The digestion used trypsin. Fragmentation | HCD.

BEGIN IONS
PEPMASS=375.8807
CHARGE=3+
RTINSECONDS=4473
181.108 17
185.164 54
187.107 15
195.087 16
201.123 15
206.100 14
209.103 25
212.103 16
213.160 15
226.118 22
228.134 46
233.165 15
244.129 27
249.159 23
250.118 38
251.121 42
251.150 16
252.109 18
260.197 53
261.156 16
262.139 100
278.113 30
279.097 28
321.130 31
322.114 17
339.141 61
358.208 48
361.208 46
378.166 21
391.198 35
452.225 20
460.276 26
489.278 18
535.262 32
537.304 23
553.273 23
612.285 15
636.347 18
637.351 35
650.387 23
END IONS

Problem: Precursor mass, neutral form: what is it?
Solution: Evaluating 3 × (m/z − 1.00728) gives 1124.620 Da.

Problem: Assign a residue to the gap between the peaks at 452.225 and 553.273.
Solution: The gap equals 101.048 and corresponds to threonine (T), which has a residue mass of 101.048.

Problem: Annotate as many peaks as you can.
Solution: 262.139 = y2, 339.141 = b3, 361.208 = y3, 535.262 = b5-H2O, 321.130 = b3-H2O, 244.129 = y2-H2O, 460.276 = y4, 553.273 = b5, 452.225 = b4, 322.114 = b3-NH3, 181.108 = y3(2+)

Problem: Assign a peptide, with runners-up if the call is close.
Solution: SNHLTIVVDK
ID confidence: 99%

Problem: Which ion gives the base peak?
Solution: The peak at m/z 262.139 comes from y2, that is, the last 2 residues (DK), charge 1+.

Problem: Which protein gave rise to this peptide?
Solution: Large ribosomal subunit protein uL22 (rplV, Q8KAH7), residues 103 to 112.

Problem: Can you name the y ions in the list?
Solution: y2, y3 and y4.

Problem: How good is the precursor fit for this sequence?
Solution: Theoretical m/z = 375.8803, thus error = +1.2 ppm.